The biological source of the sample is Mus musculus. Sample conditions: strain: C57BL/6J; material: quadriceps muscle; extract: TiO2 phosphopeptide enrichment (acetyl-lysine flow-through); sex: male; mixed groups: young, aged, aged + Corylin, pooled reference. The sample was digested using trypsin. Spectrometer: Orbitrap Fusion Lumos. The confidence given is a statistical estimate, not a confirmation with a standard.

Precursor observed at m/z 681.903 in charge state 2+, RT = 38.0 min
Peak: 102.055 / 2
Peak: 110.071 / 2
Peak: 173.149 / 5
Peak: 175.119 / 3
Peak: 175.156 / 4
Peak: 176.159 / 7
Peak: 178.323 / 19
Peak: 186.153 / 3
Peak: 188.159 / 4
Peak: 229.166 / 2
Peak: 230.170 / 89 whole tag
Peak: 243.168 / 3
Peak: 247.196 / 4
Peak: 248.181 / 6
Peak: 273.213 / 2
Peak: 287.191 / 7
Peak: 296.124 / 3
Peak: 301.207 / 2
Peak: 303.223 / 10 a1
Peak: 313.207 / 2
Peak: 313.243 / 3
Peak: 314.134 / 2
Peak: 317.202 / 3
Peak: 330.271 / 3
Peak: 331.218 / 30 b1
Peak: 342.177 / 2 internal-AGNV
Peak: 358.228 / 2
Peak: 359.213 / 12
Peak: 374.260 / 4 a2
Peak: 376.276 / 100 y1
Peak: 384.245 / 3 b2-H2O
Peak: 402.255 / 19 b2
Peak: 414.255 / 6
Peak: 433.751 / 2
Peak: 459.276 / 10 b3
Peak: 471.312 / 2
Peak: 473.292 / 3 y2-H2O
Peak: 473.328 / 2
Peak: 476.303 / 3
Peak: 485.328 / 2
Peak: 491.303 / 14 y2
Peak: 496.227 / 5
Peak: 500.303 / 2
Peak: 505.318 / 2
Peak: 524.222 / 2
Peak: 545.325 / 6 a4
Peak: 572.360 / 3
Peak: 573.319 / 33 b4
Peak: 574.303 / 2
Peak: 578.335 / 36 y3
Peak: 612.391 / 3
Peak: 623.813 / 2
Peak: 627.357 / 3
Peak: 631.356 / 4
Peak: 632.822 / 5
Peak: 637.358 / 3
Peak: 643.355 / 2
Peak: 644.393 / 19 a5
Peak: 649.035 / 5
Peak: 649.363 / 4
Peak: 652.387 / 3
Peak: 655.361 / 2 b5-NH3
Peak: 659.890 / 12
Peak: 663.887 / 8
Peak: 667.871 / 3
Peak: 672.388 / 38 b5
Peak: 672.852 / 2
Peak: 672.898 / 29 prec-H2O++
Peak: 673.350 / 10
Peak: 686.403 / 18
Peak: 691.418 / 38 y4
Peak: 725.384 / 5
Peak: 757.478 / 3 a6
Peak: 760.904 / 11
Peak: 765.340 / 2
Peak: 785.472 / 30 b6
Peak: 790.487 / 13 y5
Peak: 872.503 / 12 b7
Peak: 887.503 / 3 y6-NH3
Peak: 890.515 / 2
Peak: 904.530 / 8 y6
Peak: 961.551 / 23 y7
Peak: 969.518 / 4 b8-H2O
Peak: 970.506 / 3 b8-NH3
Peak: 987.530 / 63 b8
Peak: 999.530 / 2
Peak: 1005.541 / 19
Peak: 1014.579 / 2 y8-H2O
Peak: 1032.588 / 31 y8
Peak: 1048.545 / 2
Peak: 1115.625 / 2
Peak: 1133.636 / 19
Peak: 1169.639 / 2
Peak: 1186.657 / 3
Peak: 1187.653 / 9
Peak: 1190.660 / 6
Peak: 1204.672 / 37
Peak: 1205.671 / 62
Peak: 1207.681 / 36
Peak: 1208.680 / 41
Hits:
- [TMT6plex]-TAGNVLSDK[TMT6plex] (prob. 99%)
Formula: C53[13C]8H105N13[15N]2O19
Calculated mass: 1361.7920 Da
Measured neutral mass: 1361.791 Da
Residues whose order the peaks leave open: none